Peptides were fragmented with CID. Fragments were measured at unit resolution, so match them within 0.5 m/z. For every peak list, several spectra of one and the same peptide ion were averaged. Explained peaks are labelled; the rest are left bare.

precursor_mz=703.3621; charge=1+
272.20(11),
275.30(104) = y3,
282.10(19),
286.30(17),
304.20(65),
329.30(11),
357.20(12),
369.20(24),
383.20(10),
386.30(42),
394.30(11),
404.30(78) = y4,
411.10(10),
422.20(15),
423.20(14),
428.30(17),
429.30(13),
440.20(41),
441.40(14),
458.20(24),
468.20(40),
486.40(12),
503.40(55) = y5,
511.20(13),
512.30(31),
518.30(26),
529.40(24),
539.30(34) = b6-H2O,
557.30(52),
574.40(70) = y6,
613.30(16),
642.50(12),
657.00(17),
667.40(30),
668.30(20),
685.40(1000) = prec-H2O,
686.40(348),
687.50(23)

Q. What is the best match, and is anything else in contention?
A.
* EAVEGAK (prob. 0.99)

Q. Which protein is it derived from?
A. KHG/KDPG aldolase (eda, P0A955), residues 206 to 212.

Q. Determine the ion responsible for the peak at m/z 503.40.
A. The ion y5 accounts for m/z 503.40: the last 5 residues (VEGAK), charge 1+.

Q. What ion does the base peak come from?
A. The peak at m/z 685.40 is assigned to prec-H2O, which represents the whole peptide after loss of water.

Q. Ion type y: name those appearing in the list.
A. y3, y4, y5 and y6.